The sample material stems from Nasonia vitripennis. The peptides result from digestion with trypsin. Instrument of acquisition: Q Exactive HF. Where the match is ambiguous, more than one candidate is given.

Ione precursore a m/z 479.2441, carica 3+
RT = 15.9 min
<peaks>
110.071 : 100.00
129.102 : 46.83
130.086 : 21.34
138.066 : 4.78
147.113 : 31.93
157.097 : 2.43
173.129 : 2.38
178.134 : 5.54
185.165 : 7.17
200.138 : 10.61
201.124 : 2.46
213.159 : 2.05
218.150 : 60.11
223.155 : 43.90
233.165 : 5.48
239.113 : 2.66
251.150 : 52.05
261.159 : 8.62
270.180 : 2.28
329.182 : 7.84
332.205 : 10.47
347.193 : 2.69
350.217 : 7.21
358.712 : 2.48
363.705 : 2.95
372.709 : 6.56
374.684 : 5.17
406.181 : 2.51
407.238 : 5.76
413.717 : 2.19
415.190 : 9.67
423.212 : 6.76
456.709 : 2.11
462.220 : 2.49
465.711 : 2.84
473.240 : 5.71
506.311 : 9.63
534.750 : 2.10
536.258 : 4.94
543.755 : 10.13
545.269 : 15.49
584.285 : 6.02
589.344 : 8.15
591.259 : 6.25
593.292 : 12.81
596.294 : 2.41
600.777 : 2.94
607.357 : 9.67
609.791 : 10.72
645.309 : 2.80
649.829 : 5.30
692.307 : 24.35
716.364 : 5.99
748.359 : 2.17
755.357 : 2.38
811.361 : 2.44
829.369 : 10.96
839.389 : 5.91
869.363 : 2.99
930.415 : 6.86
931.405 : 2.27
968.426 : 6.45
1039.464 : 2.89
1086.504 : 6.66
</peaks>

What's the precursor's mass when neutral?
1434.710 Da, calculated as (m/z − 1.00728) × 3.

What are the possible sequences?
HLVGVTHTEDEAK
Confidence in the match: almost certain

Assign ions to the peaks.
147.11 y1, 218.15 y2, 347.19 y3, 462.22 y4, 591.26 y5, 692.31 y6, 829.37 y7, 415.19 y7 2+, 930.42 y8, 465.71 y8 2+, 1086.50 y10, 543.76 y10 2+, 593.29 y11 2+, 649.83 y12 2+, 251.15 b2, 350.22 b3, 407.24 b4, 506.31 b5, 607.36 b6, 372.71 b7 2+, 545.27 b10 2+, 609.79 b11 2+, 645.31 b12 2+, 129.10 y1-H2O, 130.09 y1-NH3, 200.14 y2-H2O, 201.12 y2-NH3, 329.18 y3-H2O, 811.36 y7-H2O, 406.18 y7-H2O 2+, 456.71 y8-H2O 2+, 534.75 y10-H2O 2+, 584.29 y11-H2O 2+, 332.21 b3-H2O, 589.34 b6-H2O, 363.71 b7-H2O 2+, 536.26 b10-H2O 2+, 600.78 b11-H2O 2+, 223.16 a2, 473.24 prec-H2O 3+, 157.10 internal-VG, 185.17 internal-LV-CO, 213.16 internal-LV, 239.11 internal-TH, 270.18 internal-LVG, 110.07 immonium H